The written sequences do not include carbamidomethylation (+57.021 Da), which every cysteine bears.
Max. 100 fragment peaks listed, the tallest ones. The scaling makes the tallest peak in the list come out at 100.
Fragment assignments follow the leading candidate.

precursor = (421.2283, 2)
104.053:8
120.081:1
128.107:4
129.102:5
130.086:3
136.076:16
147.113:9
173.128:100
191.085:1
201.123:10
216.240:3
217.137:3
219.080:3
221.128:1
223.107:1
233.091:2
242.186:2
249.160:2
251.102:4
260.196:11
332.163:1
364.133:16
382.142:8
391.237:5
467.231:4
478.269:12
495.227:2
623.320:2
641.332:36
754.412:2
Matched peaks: 104.053 Imm-M | 129.102 y1-H2O | 130.086 y1-NH3 | 136.076 Imm-Y | 147.113 y1 | 173.128 a2 | 191.085 internal SM-CO | 201.123 b2 | 219.080 internal SM | 223.107 internal YS-CO | 233.091 internal YS-H2O | 242.186 y2-H2O | 251.102 internal YS | 260.196 y2 | 332.163 internal SMI | 364.133 internal YSM-H2O | 382.142 internal YSM | 391.237 y3 | 478.269 y4 | 495.227 internal LYSM | 623.320 y5-H2O | 641.332 y5 | 754.412 y6
Rank 1: SLYSMIK
Confidence: very high, 99%
Mods: none; Backbone bonds with an ion: 6 of 6; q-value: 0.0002; Stretches of unproven order: none

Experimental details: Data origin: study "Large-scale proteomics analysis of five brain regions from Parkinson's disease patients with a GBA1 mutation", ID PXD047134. The material is from Homo sapiens. Conditions of this sample: material: brain tissue; clinical group: idiopathic Parkinson's disease. The enzyme used for digestion was trypsin. These are HCD spectra acquired on Q Exactive HF.